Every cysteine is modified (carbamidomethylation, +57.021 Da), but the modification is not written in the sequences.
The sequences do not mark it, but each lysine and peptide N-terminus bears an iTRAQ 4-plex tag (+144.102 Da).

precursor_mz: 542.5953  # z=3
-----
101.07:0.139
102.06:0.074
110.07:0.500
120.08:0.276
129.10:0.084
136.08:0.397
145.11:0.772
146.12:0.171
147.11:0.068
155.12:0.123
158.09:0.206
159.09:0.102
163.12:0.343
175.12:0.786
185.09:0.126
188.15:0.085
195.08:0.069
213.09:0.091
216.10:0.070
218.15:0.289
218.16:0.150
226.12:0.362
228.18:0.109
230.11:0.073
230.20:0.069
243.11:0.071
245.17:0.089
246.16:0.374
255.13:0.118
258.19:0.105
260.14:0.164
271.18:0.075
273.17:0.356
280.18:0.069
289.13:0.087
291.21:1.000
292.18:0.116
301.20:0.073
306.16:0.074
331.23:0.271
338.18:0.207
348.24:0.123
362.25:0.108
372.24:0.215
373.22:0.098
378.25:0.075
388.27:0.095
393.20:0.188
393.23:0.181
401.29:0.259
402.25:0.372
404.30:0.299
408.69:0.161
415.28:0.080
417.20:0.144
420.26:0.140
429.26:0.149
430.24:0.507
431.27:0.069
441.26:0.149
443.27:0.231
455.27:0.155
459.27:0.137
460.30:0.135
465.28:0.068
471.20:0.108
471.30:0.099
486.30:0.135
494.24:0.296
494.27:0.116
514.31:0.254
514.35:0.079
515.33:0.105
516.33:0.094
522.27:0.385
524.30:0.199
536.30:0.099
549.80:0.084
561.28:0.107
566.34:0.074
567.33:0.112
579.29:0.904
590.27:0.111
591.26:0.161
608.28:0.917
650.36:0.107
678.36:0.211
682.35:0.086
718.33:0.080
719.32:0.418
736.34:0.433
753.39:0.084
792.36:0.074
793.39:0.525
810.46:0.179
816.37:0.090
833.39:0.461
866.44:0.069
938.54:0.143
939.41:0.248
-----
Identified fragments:
175.12	y1
306.16	y2
393.20	y3
494.24	y4
608.28	y5
736.34	y6
833.39	y7
417.20	y7^2
246.16	b1
393.23	b2
522.27	b3
579.29	b4
678.36	b5
793.39	b6
158.09	y1-17
289.13	y2-17
590.27	y5-18
591.26	y5-17
718.33	y6-18
719.32	y6-17
816.37	y7-17
408.69	y7-17^2
561.28	b4-18
218.16	a1
494.27	a3
650.36	a5
101.07	Imm-Q
102.06	Imm-E
120.08	Imm-F
145.11	whole tag
Match: TFEGVDPQNTSMR, confident, 99%
Chemical formula: C65[13C]3H108N19[15N]O24S | Precursor error: +0.2 ppm | Cleavages seen: 12 of 12 | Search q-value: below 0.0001 | Protein match: Rab GDP dissociation inhibitor alpha (Gdi1, P50396) | Location: 157-169 | Taxon: Mus musculus | Order not fixed by the main ion series: none

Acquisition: The analysed material came from Mus musculus. Conditions of this sample: material: sperm; itraq mix: Cmtm4 knockout and wild type. Digestion protease: trypsin. The data come from Q Exactive.